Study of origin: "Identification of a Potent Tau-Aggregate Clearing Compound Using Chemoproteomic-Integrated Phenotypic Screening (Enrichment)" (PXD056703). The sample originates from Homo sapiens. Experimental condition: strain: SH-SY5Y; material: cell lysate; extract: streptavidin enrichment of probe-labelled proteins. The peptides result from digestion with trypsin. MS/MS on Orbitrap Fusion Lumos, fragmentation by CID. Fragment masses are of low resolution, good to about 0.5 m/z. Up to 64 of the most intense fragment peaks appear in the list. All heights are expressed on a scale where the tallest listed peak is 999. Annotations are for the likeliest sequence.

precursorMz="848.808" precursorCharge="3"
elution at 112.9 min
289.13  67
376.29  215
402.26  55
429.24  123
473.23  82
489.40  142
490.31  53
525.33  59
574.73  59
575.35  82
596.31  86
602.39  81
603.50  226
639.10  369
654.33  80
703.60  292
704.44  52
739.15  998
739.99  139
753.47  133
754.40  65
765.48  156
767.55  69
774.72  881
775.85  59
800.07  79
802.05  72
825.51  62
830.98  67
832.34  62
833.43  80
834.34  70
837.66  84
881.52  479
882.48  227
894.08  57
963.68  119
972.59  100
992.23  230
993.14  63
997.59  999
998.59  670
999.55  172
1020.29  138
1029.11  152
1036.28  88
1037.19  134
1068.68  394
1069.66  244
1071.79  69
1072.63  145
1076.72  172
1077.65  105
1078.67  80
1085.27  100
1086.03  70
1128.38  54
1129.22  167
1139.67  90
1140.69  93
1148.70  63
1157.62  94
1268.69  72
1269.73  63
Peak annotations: 289.13 y3 +GGR; 402.26 y4 +L; 473.23 y5 +A; 997.59 y11; 1068.68 y12 +A; 1139.67 y13 +A; 1268.69 y14 +E; 832.34 y19++; 429.24 b3 +[+229.1629]-GAA; 654.33 b6 +PGA; 753.47 b7 +V; 881.52 b8 +Q; 1148.70 b11 +PVA; 603.50 b12++ +G; 639.10 b13++ +A; 703.60 b14++ +E; 739.15 b15++ +A; 774.72 b16++ +A; 894.08 b19++ +PAA; 1157.62 b25++; 972.59 y22-H2O++; 1085.27 y25-H2O++; 765.48 b16-H2O++; 992.23 b21-H2O++; 754.40 b7 isotope; 882.48 b8 isotope; 998.59 y11 isotope; 1069.66 y12 isotope; 1269.73 y14 isotope
Peptide call: [+229.1629]-GAAPGAVQPVAGAEAAPAATLAALGGR - 99%
Mods: a TMT 6/10/11-plex tag on the N-terminus
Monoisotopic mass: 2543.4023 Da
Share of listed intensity explained: 69%
Bond coverage: 15 of 26
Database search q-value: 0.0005
Taxon: Homo sapiens